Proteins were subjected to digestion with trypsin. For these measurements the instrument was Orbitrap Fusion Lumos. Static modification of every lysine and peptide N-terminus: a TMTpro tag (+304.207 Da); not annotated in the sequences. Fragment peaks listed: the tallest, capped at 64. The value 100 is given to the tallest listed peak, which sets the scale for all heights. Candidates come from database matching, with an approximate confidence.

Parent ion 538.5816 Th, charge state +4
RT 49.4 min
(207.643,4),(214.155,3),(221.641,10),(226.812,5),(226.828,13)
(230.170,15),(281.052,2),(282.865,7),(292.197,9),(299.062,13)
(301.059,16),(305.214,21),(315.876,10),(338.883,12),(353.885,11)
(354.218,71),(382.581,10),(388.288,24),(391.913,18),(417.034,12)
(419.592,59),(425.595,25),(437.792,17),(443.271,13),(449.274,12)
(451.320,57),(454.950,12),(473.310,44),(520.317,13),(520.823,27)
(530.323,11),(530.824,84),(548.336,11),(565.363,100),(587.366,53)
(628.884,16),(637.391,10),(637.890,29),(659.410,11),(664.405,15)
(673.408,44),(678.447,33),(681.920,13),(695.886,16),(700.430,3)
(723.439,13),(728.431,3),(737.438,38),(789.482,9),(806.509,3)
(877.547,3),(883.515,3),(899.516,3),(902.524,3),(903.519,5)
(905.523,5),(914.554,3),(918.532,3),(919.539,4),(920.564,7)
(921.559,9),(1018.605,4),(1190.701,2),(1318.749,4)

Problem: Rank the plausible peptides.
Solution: HKAN(+0.98)LTAQINK
Estimated probability: 0.99

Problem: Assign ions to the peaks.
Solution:
b1^2: 221.641
b2^3: 292.197
cleaved tag: 305.214
b3^3: 315.876
b4^3: 354.218
b5^3: 391.913
b6^3: 425.595
b2^2: 437.792
b7^3: 449.274
y1: 451.320
b3^2: 473.310
b4^2: 530.824
y2-NH3: 548.336
y2: 565.363
b5^2: 587.366
b6-H2O^2: 628.884
b6^2: 637.890
b7-H2O^2: 664.405
b7^2: 673.408
y3: 678.447
b8-H2O^2: 728.431
b8^2: 737.438
y4-NH3: 789.482
y4: 806.509
y5: 877.547